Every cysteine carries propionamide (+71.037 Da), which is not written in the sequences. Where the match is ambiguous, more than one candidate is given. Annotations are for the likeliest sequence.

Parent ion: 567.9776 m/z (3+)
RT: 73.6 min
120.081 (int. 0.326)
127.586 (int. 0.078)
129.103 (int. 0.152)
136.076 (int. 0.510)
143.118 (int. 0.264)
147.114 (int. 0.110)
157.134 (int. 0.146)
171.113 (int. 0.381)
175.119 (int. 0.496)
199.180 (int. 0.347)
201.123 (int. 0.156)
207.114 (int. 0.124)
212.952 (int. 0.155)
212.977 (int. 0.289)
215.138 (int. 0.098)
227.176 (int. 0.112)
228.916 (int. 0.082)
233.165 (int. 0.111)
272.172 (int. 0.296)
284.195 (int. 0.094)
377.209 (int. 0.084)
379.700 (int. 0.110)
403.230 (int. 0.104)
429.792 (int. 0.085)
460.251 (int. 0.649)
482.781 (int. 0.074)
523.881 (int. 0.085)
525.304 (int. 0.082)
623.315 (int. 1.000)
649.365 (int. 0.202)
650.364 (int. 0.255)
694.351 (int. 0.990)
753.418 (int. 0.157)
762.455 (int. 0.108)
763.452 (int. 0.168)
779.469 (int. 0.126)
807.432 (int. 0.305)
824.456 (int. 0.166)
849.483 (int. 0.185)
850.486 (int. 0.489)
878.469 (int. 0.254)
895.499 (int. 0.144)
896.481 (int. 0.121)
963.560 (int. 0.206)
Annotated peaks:
175.12 y1 +R
403.23 y3 +LD
460.25 y4 +G
623.32 y5 +Y
694.35 y6 +A
807.43 y7 +I
878.47 y8 +A
227.18 b2 +II
753.42 b7
824.46 b8 +A
895.50 b9 +A
199.18 a2
143.12 internal GL-CO
171.11 internal GL
525.30 internal PTAAAI
136.08 immonium Y
Proposed peptide: IINE[+14.0157]PTAAAIAYGLDR (80%); something unlisted (20%)
Precursor neutral mass: 1700.911 Da

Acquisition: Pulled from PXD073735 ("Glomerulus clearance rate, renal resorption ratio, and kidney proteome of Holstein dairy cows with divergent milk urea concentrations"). The sample was prepared from Bos taurus. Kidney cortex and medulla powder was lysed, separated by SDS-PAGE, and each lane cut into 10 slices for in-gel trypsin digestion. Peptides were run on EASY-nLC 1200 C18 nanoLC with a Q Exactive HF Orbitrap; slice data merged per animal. Experimental condition: strain: German Holstein; material: kidney cortex and medulla; medium: total mixed ration, 15% crude protein. The protein sample was treated with trypsin for digestion. Instrument used: Q Exactive HF.